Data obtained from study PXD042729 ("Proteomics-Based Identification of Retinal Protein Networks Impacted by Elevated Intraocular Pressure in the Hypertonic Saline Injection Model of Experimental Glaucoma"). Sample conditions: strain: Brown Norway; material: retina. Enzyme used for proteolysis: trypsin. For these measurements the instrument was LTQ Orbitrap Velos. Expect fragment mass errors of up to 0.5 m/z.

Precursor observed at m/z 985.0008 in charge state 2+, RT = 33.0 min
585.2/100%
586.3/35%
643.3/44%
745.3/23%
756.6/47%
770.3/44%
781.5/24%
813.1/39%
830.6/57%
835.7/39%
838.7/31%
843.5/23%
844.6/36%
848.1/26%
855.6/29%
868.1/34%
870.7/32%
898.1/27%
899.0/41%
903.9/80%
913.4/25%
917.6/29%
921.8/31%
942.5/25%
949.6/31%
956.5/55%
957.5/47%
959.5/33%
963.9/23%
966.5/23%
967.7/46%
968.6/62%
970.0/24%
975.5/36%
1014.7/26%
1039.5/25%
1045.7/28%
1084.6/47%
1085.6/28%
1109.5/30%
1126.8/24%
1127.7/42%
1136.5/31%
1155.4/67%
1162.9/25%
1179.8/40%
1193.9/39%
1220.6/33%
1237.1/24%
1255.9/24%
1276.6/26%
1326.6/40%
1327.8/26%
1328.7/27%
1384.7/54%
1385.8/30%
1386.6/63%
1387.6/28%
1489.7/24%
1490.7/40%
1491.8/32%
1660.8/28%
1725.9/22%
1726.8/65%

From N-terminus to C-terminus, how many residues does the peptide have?
16 residues in total.

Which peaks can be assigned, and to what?
b5 at 585.2 | b5 M+1 at 586.3 | y5 at 643.3 | b12^2+ at 745.3 | y6 at 756.6 | b7 at 843.5 | b8 at 956.5 | b9 at 1084.6 | b9 M+1 at 1085.6 | y9 at 1126.8 | b11 at 1326.6 | y11 at 1384.7 | y11 M+1 at 1385.8 | b12 at 1489.7 | y14 at 1725.9

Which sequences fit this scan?
- SRPEDEELKELYGLYK, 99%

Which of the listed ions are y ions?
y5, y6, y9, y11 and y14.